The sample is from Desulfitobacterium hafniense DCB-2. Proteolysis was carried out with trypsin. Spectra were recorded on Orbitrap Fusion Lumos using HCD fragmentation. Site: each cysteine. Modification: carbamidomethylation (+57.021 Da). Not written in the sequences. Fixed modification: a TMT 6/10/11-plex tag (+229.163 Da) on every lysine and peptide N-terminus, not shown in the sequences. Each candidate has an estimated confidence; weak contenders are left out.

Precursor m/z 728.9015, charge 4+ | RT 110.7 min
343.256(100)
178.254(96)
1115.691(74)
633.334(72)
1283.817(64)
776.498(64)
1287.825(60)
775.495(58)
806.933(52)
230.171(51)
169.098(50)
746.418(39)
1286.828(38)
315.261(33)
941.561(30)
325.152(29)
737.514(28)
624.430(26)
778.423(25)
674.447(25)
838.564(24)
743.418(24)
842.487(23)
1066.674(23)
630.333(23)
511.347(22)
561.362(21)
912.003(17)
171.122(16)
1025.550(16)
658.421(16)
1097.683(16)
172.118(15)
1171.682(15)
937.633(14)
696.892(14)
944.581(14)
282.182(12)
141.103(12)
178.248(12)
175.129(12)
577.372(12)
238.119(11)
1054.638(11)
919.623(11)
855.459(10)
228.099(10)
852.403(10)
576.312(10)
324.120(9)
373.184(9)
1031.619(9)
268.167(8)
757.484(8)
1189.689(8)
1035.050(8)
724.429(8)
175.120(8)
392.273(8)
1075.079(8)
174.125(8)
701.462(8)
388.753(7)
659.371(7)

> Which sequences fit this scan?
DGIDLVVIGSHGYGPITGSVLGSVSQR
Confidence: very high

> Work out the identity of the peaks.
175.120 y1+ +R | 576.312 y5+ | 633.334 y6+ +G | 746.418 y7+ +L | 630.333 b4+ | 743.418 b5+ +L | 842.487 b6+ +V | 941.561 b7+ +V | 1054.638 b8+ +I | 696.892 b12++ | 778.423 b13++ +Y | 806.933 b14++ +G | 855.459 b15++ +P | 912.003 b16++ +I | 373.184 y3-NH3+ | 659.371 b11-H2O++ | 1025.550 b19-H2O++ | 1075.079 b20-H2O++ | 268.167 int. GPI | 230.171 cleaved tag

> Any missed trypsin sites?
None.

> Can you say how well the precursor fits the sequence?
The theoretical value, m/z 728.8974, yields a relative error of +5.6 ppm.

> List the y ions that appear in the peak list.
y1, y5, y6 and y7.

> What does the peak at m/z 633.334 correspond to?
For m/z 633.334, the assignment is y6+: the last 6 residues (GSVSQR), charge 1+.